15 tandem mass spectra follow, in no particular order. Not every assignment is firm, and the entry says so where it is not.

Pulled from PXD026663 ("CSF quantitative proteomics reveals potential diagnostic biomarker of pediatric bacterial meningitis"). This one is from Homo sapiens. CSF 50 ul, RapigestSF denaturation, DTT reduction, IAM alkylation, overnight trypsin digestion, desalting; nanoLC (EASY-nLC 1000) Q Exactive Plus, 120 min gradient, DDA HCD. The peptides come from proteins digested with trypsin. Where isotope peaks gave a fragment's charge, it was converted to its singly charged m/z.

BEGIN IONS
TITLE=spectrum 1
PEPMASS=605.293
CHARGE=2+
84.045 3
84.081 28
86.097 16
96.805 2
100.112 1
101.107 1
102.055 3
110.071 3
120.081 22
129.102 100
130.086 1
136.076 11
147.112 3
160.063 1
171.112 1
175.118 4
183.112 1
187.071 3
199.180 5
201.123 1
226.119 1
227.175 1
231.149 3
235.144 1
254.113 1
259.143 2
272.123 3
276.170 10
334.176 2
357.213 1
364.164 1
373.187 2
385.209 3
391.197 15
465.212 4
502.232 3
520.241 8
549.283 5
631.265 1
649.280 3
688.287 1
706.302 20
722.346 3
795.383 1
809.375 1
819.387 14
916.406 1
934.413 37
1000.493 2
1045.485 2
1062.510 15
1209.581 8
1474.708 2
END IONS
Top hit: FKDLGEEN[Ammonia-loss]FK 50% / something else 50%
Peaks accounted for: 84.045 = imm. E-18; 84.081 = imm. K-17; 86.097 = imm. L/I; 101.107 = imm. K; 102.055 = imm. E; 120.081 = imm. F; 129.102 = y1-18; 130.086 = y1-17; 147.112 = y1; 171.112 = int. LG; 187.071 = int. GE; 259.143 = b2-17; 276.170 = b2; 357.213 = int. KDL; 373.187 = b3-18; 391.197 = b3; 502.232 = y4-18; 520.241 = y4; 631.265 = y5-18; 649.280 = y5; 688.287 = y6-18; 706.302 = y6; 819.387 = b7; 916.406 = b8; 934.413 = y8; 1045.485 = y9-17; 1062.510 = y9; 1209.581 = precursor

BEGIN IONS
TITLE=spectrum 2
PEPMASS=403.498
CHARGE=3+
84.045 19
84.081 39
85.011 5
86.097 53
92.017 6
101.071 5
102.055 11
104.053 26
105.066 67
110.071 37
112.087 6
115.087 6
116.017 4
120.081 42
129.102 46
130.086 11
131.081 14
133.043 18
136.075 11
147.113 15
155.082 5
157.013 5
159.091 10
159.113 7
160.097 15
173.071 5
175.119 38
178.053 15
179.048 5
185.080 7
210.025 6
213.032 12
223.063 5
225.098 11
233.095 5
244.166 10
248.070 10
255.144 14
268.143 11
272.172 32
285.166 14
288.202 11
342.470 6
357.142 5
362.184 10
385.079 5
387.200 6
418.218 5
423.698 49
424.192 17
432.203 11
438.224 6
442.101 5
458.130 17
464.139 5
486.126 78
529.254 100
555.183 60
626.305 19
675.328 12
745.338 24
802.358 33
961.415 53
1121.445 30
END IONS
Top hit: SC[Carbamidomethyl]DTPPPC[Carbamidomethyl]PR with a sodium ion in place of a proton (+21.982 Da) (unlocalised) 90%
Peaks accounted for: 112.087 = imm. R-17; 133.043 = imm. C(cam); 175.119 = y1; 248.070 = b2; 255.144 = y2-17; 272.172 = y2; 362.184 = y6^2+; 385.079 = b3; 432.203 = y3; 458.130 = a4; 486.126 = b4; 529.254 = y4; 626.305 = y5; 961.415 = y8; 1121.445 = y9

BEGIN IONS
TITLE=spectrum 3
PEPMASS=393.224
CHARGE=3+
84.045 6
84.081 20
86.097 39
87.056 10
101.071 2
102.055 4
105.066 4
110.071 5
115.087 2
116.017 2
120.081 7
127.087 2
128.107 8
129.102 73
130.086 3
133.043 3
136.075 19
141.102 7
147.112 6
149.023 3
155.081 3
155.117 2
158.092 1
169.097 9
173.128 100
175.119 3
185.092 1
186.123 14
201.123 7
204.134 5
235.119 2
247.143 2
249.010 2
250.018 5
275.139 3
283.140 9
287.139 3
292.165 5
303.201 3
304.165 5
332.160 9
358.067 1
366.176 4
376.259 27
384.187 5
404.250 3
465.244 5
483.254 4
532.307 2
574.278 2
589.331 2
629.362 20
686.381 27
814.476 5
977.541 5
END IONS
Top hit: no peptide assigned

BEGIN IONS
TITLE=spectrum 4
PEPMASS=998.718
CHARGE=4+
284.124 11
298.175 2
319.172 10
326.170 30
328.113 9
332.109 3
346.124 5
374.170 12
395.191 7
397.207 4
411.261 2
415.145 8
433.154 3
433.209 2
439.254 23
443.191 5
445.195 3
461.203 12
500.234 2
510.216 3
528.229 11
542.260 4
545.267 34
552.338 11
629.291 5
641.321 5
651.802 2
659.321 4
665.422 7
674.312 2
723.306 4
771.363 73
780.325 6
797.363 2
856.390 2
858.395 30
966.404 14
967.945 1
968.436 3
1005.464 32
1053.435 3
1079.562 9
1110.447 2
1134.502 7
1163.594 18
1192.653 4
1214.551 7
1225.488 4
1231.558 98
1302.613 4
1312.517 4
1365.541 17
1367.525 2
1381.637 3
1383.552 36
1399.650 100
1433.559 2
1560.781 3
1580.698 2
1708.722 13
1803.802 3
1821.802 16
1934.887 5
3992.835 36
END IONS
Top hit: LHDNQN[Deamidated]GWSGDSAPVELILSDETLPAPEFSPEPESGR 85% / LHDN[Deamidated]QNGWSGDSAPVELILSDETLPAPEFSPEPESGR 10%
Peaks accounted for for the leading candidate: 319.172 = y3; 326.170 = int. PVE; 328.113 = int. DET-18; 332.109 = int. SDE; 346.124 = int. DET; 374.170 = int. PEF; 395.191 = int. PAPE; 397.207 = int. APVE; 433.154 = int. SDET; 439.254 = int. PVEL; 445.195 = int. LSDE; 461.203 = int. PEFS; 542.260 = int. PAPEF; 545.267 = y5; 552.338 = int. PVELI; 629.291 = int. PAPEFS; 651.802 = y12^2+; 665.422 = int. PVELIL; 674.312 = y6; 723.306 = b6; 771.363 = y7; 780.325 = b7; 858.395 = y8; 966.404 = b8; 967.945 = b18^2+; 1005.464 = y9; 1053.435 = b9; 1134.502 = y10; 1225.488 = b11; 1231.558 = y11; 1312.517 = b12; 1365.541 = b13-18; 1381.637 = y13-18; 1383.552 = b13; 1399.650 = y13; 1708.722 = b16; 1803.802 = b17-18; 1821.802 = b17; 1934.887 = b18

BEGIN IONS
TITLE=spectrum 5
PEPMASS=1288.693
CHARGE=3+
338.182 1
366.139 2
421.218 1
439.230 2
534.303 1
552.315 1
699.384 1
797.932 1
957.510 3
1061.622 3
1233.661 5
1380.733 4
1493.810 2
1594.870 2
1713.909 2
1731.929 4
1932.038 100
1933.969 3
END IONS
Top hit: QVNPEKETAVEGLPGLVVAGYSYWTLAYALRLAGAR selected as M+1 60% / something else 40%
Peaks accounted for: 421.218 = b4-18; 439.230 = b4; 957.510 = b19-18^2+; 1061.622 = y10; 1932.038 = b19

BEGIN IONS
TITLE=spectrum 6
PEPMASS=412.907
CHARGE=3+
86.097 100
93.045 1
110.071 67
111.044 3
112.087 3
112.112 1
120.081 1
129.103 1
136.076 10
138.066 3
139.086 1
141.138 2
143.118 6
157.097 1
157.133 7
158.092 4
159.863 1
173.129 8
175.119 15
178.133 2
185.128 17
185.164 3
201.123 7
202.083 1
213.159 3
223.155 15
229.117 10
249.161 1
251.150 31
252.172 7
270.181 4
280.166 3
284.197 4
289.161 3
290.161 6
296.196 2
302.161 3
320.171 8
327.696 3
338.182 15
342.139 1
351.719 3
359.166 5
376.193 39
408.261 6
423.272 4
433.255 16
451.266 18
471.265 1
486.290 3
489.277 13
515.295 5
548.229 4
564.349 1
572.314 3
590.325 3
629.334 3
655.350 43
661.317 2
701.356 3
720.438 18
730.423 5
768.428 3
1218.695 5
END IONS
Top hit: HLSLLT[Dehydrated]TLSNR 80% / HLSLLTT[Dehydrated]LSNR 10%
Peaks accounted for for the leading candidate: 86.097 = imm. L/I; 110.071 = imm. H; 112.087 = imm. R-17; 158.092 = y1-17; 173.129 = int. LS-28; 175.119 = y1; 201.123 = int. LS; 202.083 = int. SN; 223.155 = a2; 251.150 = b2; 289.161 = y2; 320.171 = b3-18; 338.182 = b3; 359.166 = y3-17; 376.193 = y3; 423.272 = a4; 433.255 = b4-18; 451.266 = b4; 471.265 = y4-18; 489.277 = y4; 564.349 = b5; 572.314 = y5-18; 590.325 = y5; 655.350 = y6-18; 730.423 = b7-18; 768.428 = y7-18

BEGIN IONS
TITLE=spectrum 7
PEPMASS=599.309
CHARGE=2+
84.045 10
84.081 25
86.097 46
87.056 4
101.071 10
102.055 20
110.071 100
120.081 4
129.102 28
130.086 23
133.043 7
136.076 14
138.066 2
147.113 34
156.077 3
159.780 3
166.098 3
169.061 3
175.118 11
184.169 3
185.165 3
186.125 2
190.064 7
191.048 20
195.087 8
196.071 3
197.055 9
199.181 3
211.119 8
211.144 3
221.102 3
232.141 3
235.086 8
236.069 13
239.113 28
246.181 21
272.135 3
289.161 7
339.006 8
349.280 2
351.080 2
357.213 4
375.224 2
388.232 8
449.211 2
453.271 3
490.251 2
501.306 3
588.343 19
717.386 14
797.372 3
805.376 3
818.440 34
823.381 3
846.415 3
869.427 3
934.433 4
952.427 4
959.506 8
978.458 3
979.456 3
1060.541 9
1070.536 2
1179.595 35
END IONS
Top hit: HTLN[Deamidated]QIDEVK 80% / HTLNQ[Deamidated]IDEVK 15%
Peaks accounted for for the leading candidate: 84.045 = imm. E-18; 84.081 = imm. K-17; 86.097 = imm. L/I; 101.071 = imm. Q; 102.055 = imm. E; 110.071 = imm. H; 129.102 = y1-18; 130.086 = y1-17; 147.113 = y1; 211.119 = a2; 221.102 = b2-18; 239.113 = b2; 246.181 = y2; 357.213 = y3-18; 375.224 = y3; 449.211 = b4-18; 490.251 = y4; 805.376 = b7-18; 823.381 = b7; 846.415 = y7; 934.433 = b8-18; 952.427 = b8; 959.506 = y8; 1060.541 = y9

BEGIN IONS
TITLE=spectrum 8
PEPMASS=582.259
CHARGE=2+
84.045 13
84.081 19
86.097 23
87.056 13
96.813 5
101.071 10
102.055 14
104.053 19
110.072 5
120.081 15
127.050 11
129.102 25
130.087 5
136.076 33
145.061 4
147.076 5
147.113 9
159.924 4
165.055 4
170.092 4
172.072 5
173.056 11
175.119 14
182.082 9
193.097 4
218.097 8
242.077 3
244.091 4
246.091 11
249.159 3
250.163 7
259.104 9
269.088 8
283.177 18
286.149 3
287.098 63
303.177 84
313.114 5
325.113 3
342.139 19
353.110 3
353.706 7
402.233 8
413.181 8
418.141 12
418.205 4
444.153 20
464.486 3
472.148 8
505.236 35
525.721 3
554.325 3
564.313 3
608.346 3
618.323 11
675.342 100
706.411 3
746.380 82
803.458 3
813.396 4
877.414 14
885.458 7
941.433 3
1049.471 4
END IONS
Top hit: NGN[Deamidated]MAGISDQR 50% / N[Deamidated]GNMAGISDQR 50%
Peaks accounted for for the leading candidate: 84.045 = imm. Q-17; 86.097 = imm. L/I; 87.056 = a1; 101.071 = imm. Q; 104.053 = imm. M; 145.061 = int. GN[Deamidated]-28; 172.072 = b2; 173.056 = int. GN[Deamidated]; 175.119 = y1; 244.091 = int. DQ; 259.104 = a3; 269.088 = b3-18; 286.149 = y2-17; 287.098 = b3; 303.177 = y2; 418.141 = b4; 418.205 = y3; 472.148 = b5-17; 505.236 = y4; 618.323 = y5; 675.342 = y6; 746.380 = y7; 877.414 = y8; 1049.471 = y10

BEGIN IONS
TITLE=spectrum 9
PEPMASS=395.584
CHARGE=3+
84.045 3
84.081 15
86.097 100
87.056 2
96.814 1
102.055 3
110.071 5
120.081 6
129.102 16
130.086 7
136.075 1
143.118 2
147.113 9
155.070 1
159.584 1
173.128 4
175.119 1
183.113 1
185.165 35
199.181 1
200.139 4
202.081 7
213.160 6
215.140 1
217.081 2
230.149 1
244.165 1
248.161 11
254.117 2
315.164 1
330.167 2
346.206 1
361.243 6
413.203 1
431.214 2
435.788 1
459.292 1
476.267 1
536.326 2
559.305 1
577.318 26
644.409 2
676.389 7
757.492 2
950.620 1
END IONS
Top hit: LSNLIK[Carbamidomethyl]LAQK 75% / something else 25%
Peaks accounted for: 84.045 = imm. Q-17; 84.081 = imm. K-17; 86.097 = imm. L/I; 87.056 = imm. N; 129.102 = y1-18; 130.086 = y1-17; 147.113 = y1; 173.128 = a2; 183.113 = b2-18; 202.081 = int. SN; 230.149 = y4^2+; 315.164 = b3; 346.206 = y3; 435.788 = y7^2+; 459.292 = y4; 536.326 = y9^2+; 644.409 = y5; 757.492 = y6

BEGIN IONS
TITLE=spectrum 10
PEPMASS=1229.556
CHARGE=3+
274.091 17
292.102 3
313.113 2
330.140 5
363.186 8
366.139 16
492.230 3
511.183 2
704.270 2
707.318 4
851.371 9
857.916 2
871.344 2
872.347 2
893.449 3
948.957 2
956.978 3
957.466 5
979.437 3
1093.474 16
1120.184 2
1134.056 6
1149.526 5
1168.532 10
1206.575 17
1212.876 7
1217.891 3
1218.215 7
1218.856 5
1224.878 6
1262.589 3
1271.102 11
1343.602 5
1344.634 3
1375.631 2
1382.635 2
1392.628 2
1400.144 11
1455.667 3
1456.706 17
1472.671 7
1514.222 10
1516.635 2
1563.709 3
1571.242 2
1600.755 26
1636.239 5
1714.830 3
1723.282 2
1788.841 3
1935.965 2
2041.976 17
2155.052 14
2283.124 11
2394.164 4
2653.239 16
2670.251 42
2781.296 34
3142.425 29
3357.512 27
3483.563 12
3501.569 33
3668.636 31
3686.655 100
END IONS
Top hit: GQGSSEDDLQEEEQIEQAIKEHLNQGSSQETDK 99%
Peaks accounted for: 313.113 = b4-17; 330.140 = b4; 363.186 = y3; 492.230 = y4; 707.318 = y6; 851.371 = y8; 871.344 = b9-18; 872.347 = b9-18 M+1; 956.978 = y17^2+; 979.437 = y9; 1093.474 = y10; 1206.575 = y11; 1262.589 = y22-17^2+; 1271.102 = y22^2+; 1343.602 = y12; 1472.671 = y13; 1571.242 = y27^2+; 1600.755 = y14; 2041.976 = y18; 2155.052 = y19; 2283.124 = y20; 2394.164 = y21-18; 2653.239 = y23-17; 2670.251 = y23; 2781.296 = y24-17; 3357.512 = y29; 3483.563 = y31-18; 3501.569 = y31; 3686.655 = precursor

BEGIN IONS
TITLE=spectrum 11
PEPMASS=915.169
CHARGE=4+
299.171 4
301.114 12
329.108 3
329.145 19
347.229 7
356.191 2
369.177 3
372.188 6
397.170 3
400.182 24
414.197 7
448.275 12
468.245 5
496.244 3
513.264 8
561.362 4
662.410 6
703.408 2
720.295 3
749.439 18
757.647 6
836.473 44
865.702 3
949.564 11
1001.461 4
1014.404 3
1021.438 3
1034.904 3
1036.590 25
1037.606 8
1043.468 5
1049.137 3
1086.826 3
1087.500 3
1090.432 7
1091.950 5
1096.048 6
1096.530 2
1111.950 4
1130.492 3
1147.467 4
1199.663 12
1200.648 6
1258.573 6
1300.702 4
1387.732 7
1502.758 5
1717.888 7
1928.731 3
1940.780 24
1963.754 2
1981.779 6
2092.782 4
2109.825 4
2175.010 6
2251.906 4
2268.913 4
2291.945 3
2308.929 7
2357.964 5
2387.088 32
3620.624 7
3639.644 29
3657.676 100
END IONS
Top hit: VDNALQSGNSQESVTEQDSKDSTYSLSSTLTLSK with a calcium ion in place of two protons (+37.947 Da) (unlocalised) 90%
Peaks accounted for: 299.171 = int. NAL; 301.114 = int. DNA; 329.145 = b3; 347.229 = y3; 372.188 = a4; 400.182 = b4; 414.197 = int. DNAL; 448.275 = y4; 496.244 = b5-17; 513.264 = b5; 561.362 = y5; 662.410 = y6; 749.439 = y7; 836.473 = y8; 949.564 = y9; 1036.590 = y10; 1049.137 = y29^3+; 1086.826 = y30^3+; 1096.048 = y20^2+; 1199.663 = y11; 1300.702 = y12; 1387.732 = y13; 1502.758 = y14; 1717.888 = y16; 1940.780 = b18; 2357.964 = b22; 3657.676 = precursor

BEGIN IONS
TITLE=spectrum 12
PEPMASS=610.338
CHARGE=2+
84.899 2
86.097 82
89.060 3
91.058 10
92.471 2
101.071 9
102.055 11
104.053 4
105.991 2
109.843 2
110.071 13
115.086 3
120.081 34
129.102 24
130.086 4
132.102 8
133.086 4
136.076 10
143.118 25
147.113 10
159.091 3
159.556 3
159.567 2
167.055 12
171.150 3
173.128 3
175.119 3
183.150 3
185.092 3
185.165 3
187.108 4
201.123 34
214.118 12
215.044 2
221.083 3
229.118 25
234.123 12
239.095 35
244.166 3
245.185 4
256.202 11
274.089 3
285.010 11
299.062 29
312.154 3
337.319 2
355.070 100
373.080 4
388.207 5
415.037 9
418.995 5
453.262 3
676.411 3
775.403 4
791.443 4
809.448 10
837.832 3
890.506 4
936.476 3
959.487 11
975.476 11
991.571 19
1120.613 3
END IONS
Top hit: VETVDRFQIL 95%
Peaks accounted for: 86.097 = imm. L/I; 101.071 = imm. Q; 102.055 = imm. E; 120.081 = imm. F; 132.102 = y1; 201.123 = a2; 229.118 = b2; 245.185 = y2; 312.154 = b3-18; 676.411 = y5; 791.443 = y6; 890.506 = y7; 975.476 = b8; 991.571 = y8; 1120.613 = y9

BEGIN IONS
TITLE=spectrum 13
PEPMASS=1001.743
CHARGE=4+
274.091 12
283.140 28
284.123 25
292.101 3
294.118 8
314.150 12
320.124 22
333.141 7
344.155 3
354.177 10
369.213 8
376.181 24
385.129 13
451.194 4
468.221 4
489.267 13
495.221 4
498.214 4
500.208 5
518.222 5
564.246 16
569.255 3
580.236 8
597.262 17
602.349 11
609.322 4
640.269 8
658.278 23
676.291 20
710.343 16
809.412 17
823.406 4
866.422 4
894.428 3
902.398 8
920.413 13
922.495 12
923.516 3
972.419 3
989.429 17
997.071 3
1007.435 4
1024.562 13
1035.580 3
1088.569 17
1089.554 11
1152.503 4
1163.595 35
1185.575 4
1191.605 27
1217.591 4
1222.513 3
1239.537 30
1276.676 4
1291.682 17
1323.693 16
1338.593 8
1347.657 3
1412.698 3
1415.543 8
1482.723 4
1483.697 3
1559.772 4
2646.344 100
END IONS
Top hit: SSGTGQGTPFSYSVPGQANEIVLLEAGHEPM[Oxidation]ELLINDK selected as M+2 70% / SSGTGQGTPFSYSVPGQANEIVLLEAGHEP[Oxidation]MELLINDK selected as M+2 15%
Peaks accounted for for the leading candidate: 283.140 = int. PGQ; 333.141 = b4; 344.155 = int. GTGQ; 354.177 = int. PGQA; 376.181 = y3; 468.221 = int. PGQAN; 489.267 = y4; 495.221 = int. PFSY; 500.208 = b6-18; 518.222 = b6; 597.262 = int. PGQANE; 602.349 = y5; 658.278 = b8-18; 676.291 = b8; 902.398 = b10-18; 920.413 = b10; 989.429 = b11-18; 1007.435 = b11; 1024.562 = y9-64; 1088.569 = y9; 1152.503 = b12-18; 1217.591 = y10; 1239.537 = b13-18; 1291.682 = y24-64^2+; 1323.693 = y24^2+; 1338.593 = b14-18; 1482.723 = y13; 2646.344 = y24

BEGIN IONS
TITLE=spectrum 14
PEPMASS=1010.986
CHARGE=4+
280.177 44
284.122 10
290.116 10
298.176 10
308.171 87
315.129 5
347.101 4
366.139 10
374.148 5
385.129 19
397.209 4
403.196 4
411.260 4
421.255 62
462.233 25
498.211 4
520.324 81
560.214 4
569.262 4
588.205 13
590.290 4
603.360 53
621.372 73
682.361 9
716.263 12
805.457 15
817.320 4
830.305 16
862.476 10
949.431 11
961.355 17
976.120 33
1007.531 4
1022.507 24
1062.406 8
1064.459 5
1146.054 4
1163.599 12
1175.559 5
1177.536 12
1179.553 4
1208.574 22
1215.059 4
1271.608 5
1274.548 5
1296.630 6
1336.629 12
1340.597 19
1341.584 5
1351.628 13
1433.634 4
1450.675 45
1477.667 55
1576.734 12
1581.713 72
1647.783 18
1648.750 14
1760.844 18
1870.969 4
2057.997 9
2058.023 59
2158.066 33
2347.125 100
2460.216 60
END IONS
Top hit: [Carbamidomethyl]-HLIVTPSGC[Carbamidomethyl]GEQNMIGMTPTVIAVHYLDETEQWEK 60% / H[Carbamidomethyl]LIVTPSGC[Carbamidomethyl]GEQNMIGMTPTVIAVHYLDETEQWEK 15% / something else 25%
Peaks accounted for for the leading candidate: 280.177 = a2; 290.116 = int. GMT; 298.176 = int. VTP; 308.171 = b2; 315.129 = int. GEQ; 347.101 = int. C[Carbamidomethyl]GE; 374.148 = int. QNM; 411.260 = int. IVTP; 421.255 = b3; 462.233 = y3; 520.324 = b4; 588.205 = int. PSGC[Carbamidomethyl]GE; 590.290 = y4; 603.360 = b5-18; 621.372 = b5; 805.457 = b7; 862.476 = b8; 949.431 = y7; 1022.507 = b9; 1064.459 = y8; 1177.536 = y9; 1208.574 = b11; 1336.629 = b12; 1340.597 = y10; 1433.634 = b13-17; 1450.675 = b13; 1477.667 = y11; 1576.734 = y12; 1581.713 = b14; 1647.783 = y13; 1760.844 = y14; 2058.023 = y17; 2347.125 = y20; 2460.216 = y21

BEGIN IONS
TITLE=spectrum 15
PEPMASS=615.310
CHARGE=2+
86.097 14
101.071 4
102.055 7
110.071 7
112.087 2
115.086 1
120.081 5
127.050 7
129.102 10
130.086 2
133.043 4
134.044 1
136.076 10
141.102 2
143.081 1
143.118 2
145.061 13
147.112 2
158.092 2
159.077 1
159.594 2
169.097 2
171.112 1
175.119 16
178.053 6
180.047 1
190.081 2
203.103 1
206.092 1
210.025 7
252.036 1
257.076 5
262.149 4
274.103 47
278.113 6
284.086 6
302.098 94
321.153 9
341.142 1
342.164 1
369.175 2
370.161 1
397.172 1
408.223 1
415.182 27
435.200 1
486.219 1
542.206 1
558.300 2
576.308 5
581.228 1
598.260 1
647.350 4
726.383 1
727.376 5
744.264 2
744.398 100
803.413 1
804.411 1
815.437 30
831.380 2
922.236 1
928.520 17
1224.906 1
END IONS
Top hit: [Carbamidomethyl]-DELAPAGTGVSR 35% / DE[Carbamidomethyl]LAPAGTGVSR 20% / D[Carbamidomethyl]ELAPAGTGVSR 15% / something else 30%
Peaks accounted for for the leading candidate: 86.097 = imm. L/I; 102.055 = imm. E; 112.087 = imm. R-17; 141.102 = int. AP-28; 145.061 = a1; 158.092 = y1-17; 159.077 = int. GT; 169.097 = int. AP; 175.119 = y1; 262.149 = y2; 274.103 = a2; 284.086 = b2-18; 302.098 = b2; 397.172 = b3-18; 408.223 = y9^2+; 415.182 = b3; 486.219 = b4; 558.300 = y6-18; 576.308 = y6; 647.350 = y7; 726.383 = y8-18; 727.376 = y8-17; 744.398 = y8; 815.437 = y9; 928.520 = y10